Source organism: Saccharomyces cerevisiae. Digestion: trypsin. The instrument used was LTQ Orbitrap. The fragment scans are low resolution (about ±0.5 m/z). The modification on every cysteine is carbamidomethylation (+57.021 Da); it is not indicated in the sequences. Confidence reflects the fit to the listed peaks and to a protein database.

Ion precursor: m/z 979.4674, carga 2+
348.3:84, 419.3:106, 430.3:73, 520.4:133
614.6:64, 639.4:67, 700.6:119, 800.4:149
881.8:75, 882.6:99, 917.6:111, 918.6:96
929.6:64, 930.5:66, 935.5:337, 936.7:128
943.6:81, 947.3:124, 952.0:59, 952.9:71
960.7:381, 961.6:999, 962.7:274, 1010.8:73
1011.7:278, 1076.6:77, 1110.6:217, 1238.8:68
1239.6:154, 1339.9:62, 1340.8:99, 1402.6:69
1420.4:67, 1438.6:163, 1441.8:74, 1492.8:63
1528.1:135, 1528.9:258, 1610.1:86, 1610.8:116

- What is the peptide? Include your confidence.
  SENVSTTEVEDQLTASNK(+6.02)
Reliability: near certain, 99%
Competing matches: none

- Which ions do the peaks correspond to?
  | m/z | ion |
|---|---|
| 639.4 | y6 |
| 882.6 | y8 +DQ |
| 1011.7 | y9 +E |
| 1110.6 | y10 +V |
| 1239.6 | y11 +E |
| 1340.8 | y12 +T |
| 1441.8 | y13 +T |
| 1528.9 | y14 +S |
| 430.3 | b4 |
| 947.3 | b9 |
| 1076.6 | b10 +E |
| 1610.8 | y15-NH3 |
| 929.6 | b9-H2O |
| 930.5 | b9-NH3 |

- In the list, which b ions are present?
  b4, b9 and b10.

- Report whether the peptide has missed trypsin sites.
  Zero.

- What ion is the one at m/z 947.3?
  The signal at m/z 947.3 corresponds to b9, namely the first 9 residues (SENVSTTEV), charge 1+.

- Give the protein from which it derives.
  Very long-chain fatty acid transport protein (FAT1, P38225), residues 532 to 549.